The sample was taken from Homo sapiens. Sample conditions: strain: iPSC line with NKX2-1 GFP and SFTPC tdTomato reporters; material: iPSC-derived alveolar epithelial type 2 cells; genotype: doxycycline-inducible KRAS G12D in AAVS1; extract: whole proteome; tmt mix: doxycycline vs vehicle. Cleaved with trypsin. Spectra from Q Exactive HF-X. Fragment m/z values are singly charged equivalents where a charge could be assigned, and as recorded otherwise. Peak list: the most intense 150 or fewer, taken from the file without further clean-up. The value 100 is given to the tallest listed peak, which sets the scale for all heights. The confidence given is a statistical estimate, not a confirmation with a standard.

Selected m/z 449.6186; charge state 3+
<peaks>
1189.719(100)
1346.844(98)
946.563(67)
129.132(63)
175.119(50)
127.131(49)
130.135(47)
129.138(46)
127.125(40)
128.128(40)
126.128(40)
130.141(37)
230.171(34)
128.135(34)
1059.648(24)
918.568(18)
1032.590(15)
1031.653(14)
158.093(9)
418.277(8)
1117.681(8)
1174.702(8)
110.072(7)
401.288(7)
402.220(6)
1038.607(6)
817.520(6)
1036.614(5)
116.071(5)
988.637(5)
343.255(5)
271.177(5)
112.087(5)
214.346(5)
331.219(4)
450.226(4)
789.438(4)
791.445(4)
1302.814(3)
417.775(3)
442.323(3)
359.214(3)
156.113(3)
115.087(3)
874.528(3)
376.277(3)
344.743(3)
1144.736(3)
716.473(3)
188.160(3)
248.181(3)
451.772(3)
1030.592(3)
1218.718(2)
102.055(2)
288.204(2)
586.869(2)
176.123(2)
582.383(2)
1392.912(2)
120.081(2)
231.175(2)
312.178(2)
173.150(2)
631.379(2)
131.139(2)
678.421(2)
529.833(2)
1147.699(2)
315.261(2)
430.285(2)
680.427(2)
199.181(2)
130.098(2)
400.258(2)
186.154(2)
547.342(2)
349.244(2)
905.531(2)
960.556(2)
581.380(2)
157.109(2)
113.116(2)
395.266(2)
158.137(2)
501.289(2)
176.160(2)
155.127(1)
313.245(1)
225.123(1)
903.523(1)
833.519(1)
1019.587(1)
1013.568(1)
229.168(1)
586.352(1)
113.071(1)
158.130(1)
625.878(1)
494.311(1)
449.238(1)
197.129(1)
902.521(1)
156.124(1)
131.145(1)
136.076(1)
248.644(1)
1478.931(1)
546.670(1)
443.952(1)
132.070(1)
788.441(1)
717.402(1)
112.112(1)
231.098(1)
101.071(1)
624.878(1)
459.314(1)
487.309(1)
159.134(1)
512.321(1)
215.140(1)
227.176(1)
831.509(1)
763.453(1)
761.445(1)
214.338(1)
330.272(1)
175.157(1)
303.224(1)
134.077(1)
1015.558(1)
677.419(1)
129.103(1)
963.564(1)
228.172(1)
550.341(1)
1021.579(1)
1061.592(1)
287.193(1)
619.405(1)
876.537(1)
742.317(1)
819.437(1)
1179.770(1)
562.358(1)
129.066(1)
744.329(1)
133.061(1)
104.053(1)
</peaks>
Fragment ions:
- y_1 +R, 175.12
- y_2 +L, 288.20
- y_3 +L, 401.29
- y_5 +TE, 631.38
- y_6 +K(+229.16), 988.64
- b_1 +(+229.16)-E, 359.21
- b_2 +K(+229.16), 716.47
- b_3 +T, 817.52
- b_4 +E, 946.56
- b_5 +L, 1059.65
- b_6²⁺ +L, 586.87
- y_1-H2O, 157.11
- y_1-NH3, 158.09
- y_2-NH3, 271.18
- y_4-H2O, 512.32
- b_3-H2O²⁺, 400.26
- a_1, 331.22
- a_4, 918.57
- a_5, 1031.65
- precursor, 1346.84
- imm(E), 102.06
- imm(R-NH3), 112.09
- tag ion, 230.17
- tag reporter, 126.13
- tag reporter, 127.13
- tag reporter, 127.13
- tag reporter, 128.13
- tag reporter, 128.14
- tag reporter, 129.13
- tag reporter, 129.14
- tag reporter, 130.14
- tag reporter, 130.14
- tag reporter, 131.14
- tag reporter, 131.15
- y_1 13C, 176.12
- tag ion 13C, 231.18
Candidates:
1. (+229.16)-EK(+229.16)TELLR | 50%
2. (+229.16)-EK(+229.16)TEIIR | 50%
The sequence fits with Ile and with Leu.
Precursor neutral mass: 1345.834 Da